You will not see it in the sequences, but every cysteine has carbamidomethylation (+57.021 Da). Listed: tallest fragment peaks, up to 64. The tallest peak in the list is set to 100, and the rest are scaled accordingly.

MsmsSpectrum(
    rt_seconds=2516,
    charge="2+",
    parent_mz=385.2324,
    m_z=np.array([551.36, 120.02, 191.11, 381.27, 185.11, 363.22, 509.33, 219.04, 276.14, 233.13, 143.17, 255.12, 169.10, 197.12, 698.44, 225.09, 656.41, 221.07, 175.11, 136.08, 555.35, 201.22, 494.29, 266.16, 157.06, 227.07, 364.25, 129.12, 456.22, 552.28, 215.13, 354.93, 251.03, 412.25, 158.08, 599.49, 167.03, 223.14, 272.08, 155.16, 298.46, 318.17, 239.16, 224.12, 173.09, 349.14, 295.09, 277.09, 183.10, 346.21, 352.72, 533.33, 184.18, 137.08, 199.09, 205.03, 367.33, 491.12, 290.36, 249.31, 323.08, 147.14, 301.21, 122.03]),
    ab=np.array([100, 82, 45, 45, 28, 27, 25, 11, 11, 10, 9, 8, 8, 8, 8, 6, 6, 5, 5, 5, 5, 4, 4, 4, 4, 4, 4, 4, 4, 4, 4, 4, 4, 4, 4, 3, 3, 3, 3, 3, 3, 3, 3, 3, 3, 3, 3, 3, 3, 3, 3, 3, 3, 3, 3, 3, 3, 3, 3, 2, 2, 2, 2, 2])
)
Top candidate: AFGIPVR[+10.0083] (near certain, 99%)
Modifications: a heavy SILAC label on R7 | Precursor error: -2.5 ppm | Protein match: Cyclin-dependent kinase 5 (CDK5, Q00535) | Protein's organism: Homo sapiens
Peaks accounted for: {"120.02": "imm F", "185.11": "y1", "191.11": "a2", "219.04": "b2", "266.16": "y2-H2O", "276.14": "b3", "363.22": "y3-H2O", "381.27": "y3", "494.29": "y4", "551.36": "y5", "552.28": "y5 isotope", "698.44": "y6"}

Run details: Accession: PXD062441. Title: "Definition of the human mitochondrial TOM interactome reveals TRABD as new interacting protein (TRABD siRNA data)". In terms of species, the sample is from Homo sapiens. Enzyme: trypsin. Spectra were recorded on Orbitrap Ascend using HCD fragmentation. Fragment m/z values are accurate only to about 0.5.